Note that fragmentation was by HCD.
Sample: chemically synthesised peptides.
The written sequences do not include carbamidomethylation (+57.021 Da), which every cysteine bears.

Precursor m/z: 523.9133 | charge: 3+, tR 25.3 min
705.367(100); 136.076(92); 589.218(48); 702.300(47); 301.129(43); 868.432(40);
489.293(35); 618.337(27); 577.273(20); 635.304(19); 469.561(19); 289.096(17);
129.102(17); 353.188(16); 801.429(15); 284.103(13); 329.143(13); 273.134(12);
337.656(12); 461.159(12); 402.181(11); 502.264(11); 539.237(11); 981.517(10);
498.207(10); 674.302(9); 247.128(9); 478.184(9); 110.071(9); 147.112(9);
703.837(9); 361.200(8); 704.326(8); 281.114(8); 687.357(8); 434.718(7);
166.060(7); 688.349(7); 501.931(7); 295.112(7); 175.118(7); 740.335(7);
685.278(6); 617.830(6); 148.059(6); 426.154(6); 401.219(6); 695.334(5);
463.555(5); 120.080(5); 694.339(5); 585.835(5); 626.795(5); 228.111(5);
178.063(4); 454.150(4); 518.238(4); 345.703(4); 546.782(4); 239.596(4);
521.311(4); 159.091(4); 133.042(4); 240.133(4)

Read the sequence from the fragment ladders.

The neutral mass is 1568.718 Da for the 3+ precursor at m/z 523.9133.

Reading the y ions from the C-terminus, with water plus a proton (19.018) as the start:
y1 147.112: +128.094 = K
y3 489.293: +342.181 = a mass that would fit R + W
y4 618.337: +129.044 = E
y5 705.367: +87.030 = S
y6 868.432: +163.065 = Y
y7 981.517: +113.085 = L/I
From the last y ion to the intact peptide (MH+): 588.21 = unidentified residues

b ladder (N-terminus first), start = proton (1.007):
b2 301.129: +300.122 = a mass that would fit H + Y, or N + W
b3 461.159: +160.030 = C(+57.02)
b4 589.218: +128.059 = Q
b5 702.300: +113.082 = L/I

Reading, N- to C-terminus: {300.122}CQLYSE{342.181}K (unresolved stretches are given as masses). Read L as L or I.

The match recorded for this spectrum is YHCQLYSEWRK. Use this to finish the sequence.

YH weighs 300.122, for the gap of 300.122.
WR weighs 342.180, for the gap of 342.181.
The whole peptide comes to 1568.719 Da, against 1568.718 measured.

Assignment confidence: 99%
Fragment annotation: immonium H at 110.071 | y_1-H2O at 129.102 | immonium C(cam) at 133.042 | immonium Y at 136.076 | y_1 at 147.112 | immonium W at 159.091 | a_2 at 273.134 | int CQ at 289.096 | b_4^2 at 295.112 | b_2 at 301.129 | y_5^2 at 353.188 | int CQL at 402.181 | int HCQ at 426.154 | y_6^2 at 434.718 | b_3 at 461.159 | y_10^3 at 469.561 | y_3 at 489.293 | p-NH3^3 at 518.238 | int HCQL at 539.237 | y_8-NH3^2 at 546.782 | b_4 at 589.218 | y_4 at 618.337 | y_9-NH3^2 at 626.795 | y_9^2 at 635.304 | b_5-NH3 at 685.278 | y_5-H2O at 687.357 | y_5-NH3 at 688.349 | b_5 at 702.300 | y_10^2 at 703.837 | y_5 at 705.367 | y_6 at 868.432 | y_7 at 981.517